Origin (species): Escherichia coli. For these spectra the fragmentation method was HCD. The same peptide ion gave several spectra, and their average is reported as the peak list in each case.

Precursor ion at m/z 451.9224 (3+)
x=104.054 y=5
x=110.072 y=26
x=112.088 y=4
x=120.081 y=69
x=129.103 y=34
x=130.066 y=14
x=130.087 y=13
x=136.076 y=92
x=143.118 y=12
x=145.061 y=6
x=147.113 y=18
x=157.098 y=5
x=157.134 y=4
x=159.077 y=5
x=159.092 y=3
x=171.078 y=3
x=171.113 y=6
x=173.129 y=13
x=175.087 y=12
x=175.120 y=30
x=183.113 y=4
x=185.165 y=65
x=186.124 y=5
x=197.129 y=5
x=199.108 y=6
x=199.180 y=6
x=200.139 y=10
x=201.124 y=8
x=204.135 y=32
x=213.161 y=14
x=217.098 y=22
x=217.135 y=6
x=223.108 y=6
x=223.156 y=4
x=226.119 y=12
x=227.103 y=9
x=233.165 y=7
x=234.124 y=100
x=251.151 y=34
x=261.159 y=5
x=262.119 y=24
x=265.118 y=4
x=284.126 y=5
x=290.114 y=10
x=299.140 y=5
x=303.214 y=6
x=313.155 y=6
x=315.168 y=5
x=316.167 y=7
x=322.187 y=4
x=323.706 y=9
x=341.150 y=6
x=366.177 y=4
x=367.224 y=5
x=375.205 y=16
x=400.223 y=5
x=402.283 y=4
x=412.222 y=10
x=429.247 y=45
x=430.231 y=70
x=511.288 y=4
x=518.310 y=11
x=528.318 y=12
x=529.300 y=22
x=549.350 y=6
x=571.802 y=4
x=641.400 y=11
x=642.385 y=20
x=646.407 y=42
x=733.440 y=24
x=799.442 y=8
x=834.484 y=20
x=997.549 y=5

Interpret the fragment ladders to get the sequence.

Converting the precursor at m/z 451.9224 (3+) to neutral mass gives 1352.745 Da.

y ladder, starting at 19.018 for water plus a proton, read from the C-terminus:
y1 147.113: +128.095 = K
y2 303.214: +156.101 = R
y3 402.283: +99.069 = V
y4 549.350: +147.067 = F
y5 646.407: +97.057 = P
y6 733.440: +87.033 = S
y7 834.484: +101.044 = T
y8 997.549: +163.065 = Y
Remainder from the last y ion to MH+: 356.20 = a stretch of undetermined residues

The steps fix (356.20 Da)YTSPFVRK, where a mass stands for residues that they leave open.

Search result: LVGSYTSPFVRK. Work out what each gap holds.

LVGS accounts for the 356.20 gap (calc. 356.206).
Its calculated mass is 1352.745 Da, and the precursor gives 1352.745.

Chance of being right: 99%
Fragment matches:
* 147.113 = y_1
* 303.214 = y_2
* 402.283 = y_3
* 549.350 = y_4
* 646.407 = y_5
* 323.706 = y_5^2
* 733.440 = y_6
* 367.224 = y_6^2
* 834.484 = y_7
* 997.549 = y_8
* 213.161 = b_2
* 129.103 = y_1-H2O
* 130.087 = y_1-NH3
* 185.165 = a_2
* 112.088 = imm(R-NH3)
* 120.081 = imm(F)
* 136.076 = imm(Y)